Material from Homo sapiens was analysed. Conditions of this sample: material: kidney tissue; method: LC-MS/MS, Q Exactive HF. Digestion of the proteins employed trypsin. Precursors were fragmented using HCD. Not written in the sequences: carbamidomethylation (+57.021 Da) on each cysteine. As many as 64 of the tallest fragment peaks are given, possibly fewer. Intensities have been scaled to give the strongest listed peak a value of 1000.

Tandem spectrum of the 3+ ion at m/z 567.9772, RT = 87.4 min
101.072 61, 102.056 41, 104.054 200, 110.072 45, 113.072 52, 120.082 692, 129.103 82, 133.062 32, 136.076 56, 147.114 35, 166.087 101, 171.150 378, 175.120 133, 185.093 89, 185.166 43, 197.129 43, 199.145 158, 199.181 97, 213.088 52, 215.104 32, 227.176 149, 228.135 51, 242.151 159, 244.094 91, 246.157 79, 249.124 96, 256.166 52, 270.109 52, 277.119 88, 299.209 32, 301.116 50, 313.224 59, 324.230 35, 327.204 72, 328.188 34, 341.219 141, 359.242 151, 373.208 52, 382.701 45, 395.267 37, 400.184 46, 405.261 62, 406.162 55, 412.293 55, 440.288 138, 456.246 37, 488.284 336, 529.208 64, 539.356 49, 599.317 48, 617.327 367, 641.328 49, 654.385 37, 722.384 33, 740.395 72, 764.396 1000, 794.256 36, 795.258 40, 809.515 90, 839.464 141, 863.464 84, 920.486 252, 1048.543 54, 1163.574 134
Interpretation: VVGALVDQGVFEELAR
Probability correct: 99%
Also possible: nothing close
Elemental formula: C76H124N20O24
Theoretical neutral mass: 1700.9097 Da
Bond coverage: 14 of 15
Protein match: TBC1 domain family member 9 (TBC1D9, Q6ZT07)
Measured neutral mass: 1700.910 Da
Order not fixed by the main ion series: none
Assignments:
101.072 61 = immonium Q, 102.056 41 = immonium E, 104.054 200 = unknown, 110.072 45 = unknown, 113.072 52 = unknown, 120.082 692 = immonium F, 129.103 82 = unknown, 133.062 32 = unknown, 136.076 56 = unknown, 147.114 35 = unknown, 166.087 101 = unknown, 171.150 378 = a2, 175.120 133 = y1, 185.093 89 = unknown, 185.166 43 = unknown, 197.129 43 = unknown, 199.145 158 = b2, 199.181 97 = unknown, 213.088 52 = unknown, 215.104 32 = internal VD, 227.176 149 = unknown, 228.135 51 = internal VGA, 242.151 159 = internal GAL, 244.094 91 = internal DQ, 246.157 79 = y2, 249.124 96 = internal FE-CO, 256.166 52 = b3, 270.109 52 = unknown, 277.119 88 = internal FE, 299.209 32 = a4, 301.116 50 = internal DQG, 313.224 59 = unknown, 324.230 35 = unknown, 327.204 72 = b4, 328.188 34 = internal LVD, 341.219 141 = internal VGAL, 359.242 151 = y3, 373.208 52 = unknown, 382.701 45 = y6²⁺, 395.267 37 = unknown, 400.184 46 = internal VDQG, 405.261 62 = unknown, 406.162 55 = internal FEE, 412.293 55 = a5, 440.288 138 = b5, 456.246 37 = internal LVDQ, 488.284 336 = y4, 529.208 64 = unknown, 539.356 49 = b6, 599.317 48 = y5-H2O, 617.327 367 = y5, 641.328 49 = unknown, 654.385 37 = b7, 722.384 33 = unknown, 740.395 72 = unknown, 764.396 1000 = y6, 794.256 36 = unknown, 795.258 40 = unknown, 809.515 90 = unknown, 839.464 141 = b9, 863.464 84 = y7, 920.486 252 = y8, 1048.543 54 = y9, 1163.574 134 = y10